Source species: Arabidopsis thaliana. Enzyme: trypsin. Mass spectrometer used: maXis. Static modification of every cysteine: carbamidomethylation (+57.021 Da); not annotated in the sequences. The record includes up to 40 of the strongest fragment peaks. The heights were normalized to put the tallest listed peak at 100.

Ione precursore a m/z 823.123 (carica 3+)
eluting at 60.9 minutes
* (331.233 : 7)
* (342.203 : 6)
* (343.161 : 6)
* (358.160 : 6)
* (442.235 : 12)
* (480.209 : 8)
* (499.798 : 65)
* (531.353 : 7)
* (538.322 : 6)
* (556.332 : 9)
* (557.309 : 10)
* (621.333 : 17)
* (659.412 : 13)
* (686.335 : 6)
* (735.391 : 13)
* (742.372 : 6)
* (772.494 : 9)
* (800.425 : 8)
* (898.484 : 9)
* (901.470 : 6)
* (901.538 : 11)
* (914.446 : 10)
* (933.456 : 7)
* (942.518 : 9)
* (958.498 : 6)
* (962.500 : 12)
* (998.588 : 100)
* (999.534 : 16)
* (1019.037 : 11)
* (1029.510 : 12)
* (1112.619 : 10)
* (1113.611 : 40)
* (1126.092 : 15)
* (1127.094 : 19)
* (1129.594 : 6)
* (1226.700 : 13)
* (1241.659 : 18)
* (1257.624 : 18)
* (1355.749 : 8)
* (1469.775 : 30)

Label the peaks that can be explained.
* 331.233 = y3
* 531.353 = y5
* 659.412 = y6
* 772.494 = y7
* 901.538 = y8
* 998.588 = y9
* 499.798 = y9^2
* 1113.611 = y10
* 557.309 = y10^2
* 1226.700 = y11
* 1355.749 = y12
* 342.203 = b3
* 556.332 = b5
* 942.518 = b8
* 999.534 = b9
* 1112.619 = b10
* 1241.659 = b11
* 621.333 = b11^2
* 1469.775 = b13
* 735.391 = b13^2
* 538.322 = b5-H2O
* 358.160 = int. ELD

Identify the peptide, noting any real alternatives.
IVETIKEEGIELDPELQSILAK
Chance of being right: 99%